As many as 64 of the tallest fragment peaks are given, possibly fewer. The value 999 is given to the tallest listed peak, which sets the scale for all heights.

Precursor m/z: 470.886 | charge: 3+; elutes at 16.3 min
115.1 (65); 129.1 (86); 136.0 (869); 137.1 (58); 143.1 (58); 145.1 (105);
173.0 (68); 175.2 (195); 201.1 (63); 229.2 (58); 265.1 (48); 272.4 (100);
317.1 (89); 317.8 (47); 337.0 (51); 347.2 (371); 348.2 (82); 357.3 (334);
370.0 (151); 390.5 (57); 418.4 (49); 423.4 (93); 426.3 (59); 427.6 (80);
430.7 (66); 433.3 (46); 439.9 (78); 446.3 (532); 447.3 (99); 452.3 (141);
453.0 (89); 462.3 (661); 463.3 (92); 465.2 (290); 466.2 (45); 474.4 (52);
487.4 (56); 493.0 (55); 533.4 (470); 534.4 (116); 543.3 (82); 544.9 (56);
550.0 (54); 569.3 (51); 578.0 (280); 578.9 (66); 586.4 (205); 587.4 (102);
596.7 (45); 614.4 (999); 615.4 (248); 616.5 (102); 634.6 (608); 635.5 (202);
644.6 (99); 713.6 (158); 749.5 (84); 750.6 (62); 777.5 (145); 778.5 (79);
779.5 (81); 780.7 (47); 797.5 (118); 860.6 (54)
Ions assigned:
175.2  y1 +R
347.2  y3 +TA
462.3  y4 +D
533.4  y5 +A
797.5  y7 +YT
446.3  b3 +RC(cam)E
543.3  b4 +P
272.4  b4++
614.4  b5 +A
777.5  b6 +Y
439.9  b7++ +T
229.2  y2-NH3
418.4  a3
465.2  p-H2O+++
136.0  imm. Y
447.3  b3 iso1
463.3  y4 iso1
534.4  y5 iso1
615.4  b5 iso1
778.5  b6 iso1
Best hit: RC(cam)EPAYTADTAR (99%)
Formula: C57H91N19O21S | Calculated monoisotopic mass: 1409.6358 Da | Share of listed intensity explained: 56% | Species: Methylorubrum extorquens | Measured neutral mass: 1409.636 Da

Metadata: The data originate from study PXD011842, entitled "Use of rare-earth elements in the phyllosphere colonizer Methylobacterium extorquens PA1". The analysed material came from Methylorubrum extorquens PA1. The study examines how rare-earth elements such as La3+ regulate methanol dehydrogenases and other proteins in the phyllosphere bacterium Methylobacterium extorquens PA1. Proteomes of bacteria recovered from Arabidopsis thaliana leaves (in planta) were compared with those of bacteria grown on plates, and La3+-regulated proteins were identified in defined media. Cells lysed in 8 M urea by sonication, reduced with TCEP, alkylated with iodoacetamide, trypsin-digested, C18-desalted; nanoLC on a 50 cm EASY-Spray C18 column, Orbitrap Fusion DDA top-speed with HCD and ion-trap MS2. Sample details: strain: PA1; material: bacterial cells. Proteolysis: trypsin. How were the spectra acquired? On Orbitrap Fusion, using HCD. Expect fragment mass errors of up to 0.5 m/z.